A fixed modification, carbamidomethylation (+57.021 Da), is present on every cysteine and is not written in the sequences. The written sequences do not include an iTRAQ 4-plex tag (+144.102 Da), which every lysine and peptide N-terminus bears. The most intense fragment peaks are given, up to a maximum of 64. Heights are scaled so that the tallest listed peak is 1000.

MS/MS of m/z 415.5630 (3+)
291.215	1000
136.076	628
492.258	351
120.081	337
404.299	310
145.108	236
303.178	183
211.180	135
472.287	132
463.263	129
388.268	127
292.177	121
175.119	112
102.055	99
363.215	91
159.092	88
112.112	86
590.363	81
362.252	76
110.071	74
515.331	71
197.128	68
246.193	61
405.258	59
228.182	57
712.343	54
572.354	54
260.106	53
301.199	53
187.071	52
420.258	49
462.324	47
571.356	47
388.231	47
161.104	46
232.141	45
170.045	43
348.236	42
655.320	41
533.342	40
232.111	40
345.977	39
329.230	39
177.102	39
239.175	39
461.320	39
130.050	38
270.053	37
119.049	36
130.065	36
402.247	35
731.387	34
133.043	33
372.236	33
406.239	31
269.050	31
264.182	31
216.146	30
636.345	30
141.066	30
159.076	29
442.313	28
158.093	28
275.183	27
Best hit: FAEYGEIK [very high, 99%]
Mods: only the fixed ones; Calculated mass: 1243.6692 Da; Matched intensity: 58%; Cleavages seen: 7 of 7; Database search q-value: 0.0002; Stretches of unproven order: none
Assignments: 102.055 -> imm. E, 120.081 -> imm. F, 136.076 -> imm. Y, 145.108 -> tag ion, 159.076 -> internal GE-CO, 187.071 -> internal GE, 264.182 -> a1, 291.215 -> y1, 292.177 -> b1, 363.215 -> b2, 404.299 -> y2, 492.258 -> b3, 515.331 -> y3-H2O, 533.342 -> y3, 572.354 -> y4-H2O, 590.363 -> y4, 655.320 -> b4, 712.343 -> b5

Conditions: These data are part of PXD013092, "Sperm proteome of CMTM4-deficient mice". Sample from Mus musculus. Sample details: material: sperm; itraq mix: Cmtm4 knockout and wild type. Proteins were cut into peptides with trypsin. MS used: Q Exactive.